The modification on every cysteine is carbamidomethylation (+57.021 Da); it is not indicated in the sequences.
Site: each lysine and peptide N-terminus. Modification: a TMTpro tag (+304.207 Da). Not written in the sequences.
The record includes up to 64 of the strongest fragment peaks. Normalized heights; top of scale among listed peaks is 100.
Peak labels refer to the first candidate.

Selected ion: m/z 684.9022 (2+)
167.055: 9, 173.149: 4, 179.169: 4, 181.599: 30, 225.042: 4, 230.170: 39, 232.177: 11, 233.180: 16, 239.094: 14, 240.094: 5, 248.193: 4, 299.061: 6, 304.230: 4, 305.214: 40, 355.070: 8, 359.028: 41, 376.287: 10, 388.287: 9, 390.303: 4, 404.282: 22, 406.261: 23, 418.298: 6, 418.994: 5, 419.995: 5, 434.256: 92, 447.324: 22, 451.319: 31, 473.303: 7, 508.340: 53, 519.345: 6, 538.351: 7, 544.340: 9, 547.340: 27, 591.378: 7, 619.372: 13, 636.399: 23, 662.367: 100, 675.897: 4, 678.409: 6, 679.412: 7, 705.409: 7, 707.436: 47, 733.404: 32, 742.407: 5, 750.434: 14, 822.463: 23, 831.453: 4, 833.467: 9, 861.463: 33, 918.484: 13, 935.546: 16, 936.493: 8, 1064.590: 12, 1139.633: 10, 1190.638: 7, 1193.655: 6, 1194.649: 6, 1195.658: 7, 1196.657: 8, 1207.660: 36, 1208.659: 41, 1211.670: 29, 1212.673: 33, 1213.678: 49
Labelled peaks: y1 +K 451.32 | y2 +G 508.34 | y3 +Q 636.40 | y4 +A 707.44 | y5 +D 822.46 | y6 +I 935.55 | b1 +E 434.26 | b2 +I 547.34 | b3 +D 662.37 | b4 +A 733.40 | b5 +Q 861.46 | b6 +G 918.48 | y3-NH3 619.37 | a1 406.26 | a2 519.35 | a4 705.41 | a5 833.47 | precursor-H2O^2 675.90 | tag ion 305.21
Sequence: EIDAQGK
Posterior probability: 0.99
Molecular formula: C47[13C]14H103N11[15N]4O19
Theoretical neutral mass: 1367.7906 Da
Precursor mass error: -0.5 ppm
Backbone bonds with an ion: 6 of 6
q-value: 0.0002
Observed mass: 1367.790 Da
Residues the ladder does not order: none

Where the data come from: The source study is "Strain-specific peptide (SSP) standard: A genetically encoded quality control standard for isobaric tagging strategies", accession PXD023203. The sample originates from Mus musculus. Recorded for this sample: material: liver; mixed channels: liver from 8 mouse strains (129S1/SvImJ, A/J, C57BL/6J, CAST/EiJ, NOD/ShiLtJ, NZO/HlLtJ, PWK/PhJ, WSB/EiJ). Digestion protease: trypsin. Fragmentation was carried out by HCD, with Orbitrap Eclipse as the instrument.